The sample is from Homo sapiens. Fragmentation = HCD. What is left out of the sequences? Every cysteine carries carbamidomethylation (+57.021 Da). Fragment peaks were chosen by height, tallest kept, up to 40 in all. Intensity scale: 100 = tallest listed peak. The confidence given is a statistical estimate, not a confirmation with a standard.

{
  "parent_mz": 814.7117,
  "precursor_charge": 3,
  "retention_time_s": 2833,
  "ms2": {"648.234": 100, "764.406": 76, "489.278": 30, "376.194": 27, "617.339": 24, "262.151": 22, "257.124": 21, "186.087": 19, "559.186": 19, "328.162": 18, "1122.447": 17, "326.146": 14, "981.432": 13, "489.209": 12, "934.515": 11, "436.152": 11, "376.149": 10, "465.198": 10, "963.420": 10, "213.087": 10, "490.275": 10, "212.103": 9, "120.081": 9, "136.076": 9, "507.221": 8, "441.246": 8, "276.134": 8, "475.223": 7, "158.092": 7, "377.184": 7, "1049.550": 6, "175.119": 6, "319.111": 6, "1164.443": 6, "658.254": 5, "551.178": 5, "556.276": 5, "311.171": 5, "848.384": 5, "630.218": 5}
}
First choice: NAAALDYEADGSTNN(+0.98)GIFQINSR
Estimated probability: 0.95
PTMs: deamidation on N15; Elemental formula: C102H156N30O40; Protein: Sperm acrosome membrane-associated protein 3 (SPACA3, Q8IXA5); Protein positions: 126-148; Species: Homo sapiens; Neutral mass: 2441.113 Da; Residues whose order the peaks leave open: N1-A2, Y7-E8, A9-N15, G16-I17
Ion assignments: 120.081 = imm F | 136.076 = imm Y | 158.092 = a_2 | 175.119 = y_1 | 186.087 = b_2 | 257.124 = b_3 | 262.151 = y_2 | 276.134 = int. FQ | 328.162 = b_4 | 376.194 = y_3 | 441.246 = b_5 | 489.278 = y_4 | 556.276 = b_6 | 617.339 = y_5 | 764.406 = y_6 | 848.384 = b_8 | 934.515 = y_8